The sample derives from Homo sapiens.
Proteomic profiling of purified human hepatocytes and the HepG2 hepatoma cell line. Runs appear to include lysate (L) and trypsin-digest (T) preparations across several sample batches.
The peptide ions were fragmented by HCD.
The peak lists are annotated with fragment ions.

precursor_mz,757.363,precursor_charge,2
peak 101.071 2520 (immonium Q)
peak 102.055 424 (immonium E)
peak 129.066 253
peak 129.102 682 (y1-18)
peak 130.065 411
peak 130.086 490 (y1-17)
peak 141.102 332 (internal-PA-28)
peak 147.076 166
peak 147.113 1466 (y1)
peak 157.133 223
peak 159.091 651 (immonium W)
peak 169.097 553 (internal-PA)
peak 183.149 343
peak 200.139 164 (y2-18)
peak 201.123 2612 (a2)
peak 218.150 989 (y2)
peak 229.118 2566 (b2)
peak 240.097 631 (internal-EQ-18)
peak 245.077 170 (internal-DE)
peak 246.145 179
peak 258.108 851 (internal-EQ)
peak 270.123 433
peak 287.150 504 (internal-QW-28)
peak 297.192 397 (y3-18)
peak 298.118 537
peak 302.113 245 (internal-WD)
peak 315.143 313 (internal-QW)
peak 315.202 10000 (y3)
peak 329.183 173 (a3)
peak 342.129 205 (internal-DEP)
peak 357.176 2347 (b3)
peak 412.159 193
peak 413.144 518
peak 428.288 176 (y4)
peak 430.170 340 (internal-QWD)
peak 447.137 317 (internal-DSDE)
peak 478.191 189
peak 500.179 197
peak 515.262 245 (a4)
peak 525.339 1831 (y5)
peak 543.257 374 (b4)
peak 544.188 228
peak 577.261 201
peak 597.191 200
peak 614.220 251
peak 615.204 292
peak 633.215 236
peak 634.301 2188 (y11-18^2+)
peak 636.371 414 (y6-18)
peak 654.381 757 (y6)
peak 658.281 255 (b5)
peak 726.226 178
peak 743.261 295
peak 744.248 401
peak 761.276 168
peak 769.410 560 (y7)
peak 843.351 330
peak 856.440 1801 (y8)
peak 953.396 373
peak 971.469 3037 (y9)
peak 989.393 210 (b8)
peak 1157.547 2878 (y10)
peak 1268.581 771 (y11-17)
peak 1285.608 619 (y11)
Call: VEQWDSDEPIPAK, very strong
Calculated monoisotopic mass: 1512.7096 Da
Matched intensity: 87%